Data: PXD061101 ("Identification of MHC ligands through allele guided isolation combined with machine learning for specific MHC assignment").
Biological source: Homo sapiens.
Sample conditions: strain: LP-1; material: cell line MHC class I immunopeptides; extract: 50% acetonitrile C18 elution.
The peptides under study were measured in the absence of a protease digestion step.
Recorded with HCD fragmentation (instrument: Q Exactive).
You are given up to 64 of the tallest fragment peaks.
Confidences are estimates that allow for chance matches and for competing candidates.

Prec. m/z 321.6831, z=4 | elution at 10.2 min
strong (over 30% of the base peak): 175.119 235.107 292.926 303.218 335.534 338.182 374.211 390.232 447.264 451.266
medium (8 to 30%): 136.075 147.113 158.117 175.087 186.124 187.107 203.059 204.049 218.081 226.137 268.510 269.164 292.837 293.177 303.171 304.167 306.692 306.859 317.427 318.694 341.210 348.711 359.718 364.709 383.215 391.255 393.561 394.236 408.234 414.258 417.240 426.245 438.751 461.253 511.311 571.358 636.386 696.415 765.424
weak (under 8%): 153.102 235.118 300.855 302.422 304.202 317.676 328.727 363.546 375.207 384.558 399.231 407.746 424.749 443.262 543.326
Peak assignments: 136.075 immonium Y, 175.119 y_1, 186.124 int(GK), 226.137 y_3++, 235.107 a_2, 292.926 y_9++++, 293.177 y_9++++ 13C, 317.427 precursor-NH3++++, 317.676 precursor-NH3++++ 13C, 318.694 y_5++, 338.182 y_2, 341.210 y_8+++, 374.211 y_6-H2O++, 383.215 y_6++, 390.232 y_9+++, 438.751 y_7-NH3++, 443.262 int(KKEG), 447.264 y_7++, 451.266 y_3, 511.311 y_8++, 636.386 y_5, 765.424 y_6
Peptide call: DFKKEGKIYR
Assignment confidence: confident, 99%
Alternative assignments: none found
PTMs: none
Monoisotopic mass: 1282.7034 Da
Precursor mass error: -0.1 ppm
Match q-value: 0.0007
Protein: UBX domain-containing protein 4 (UBXN4, Q92575)
Location: 477-486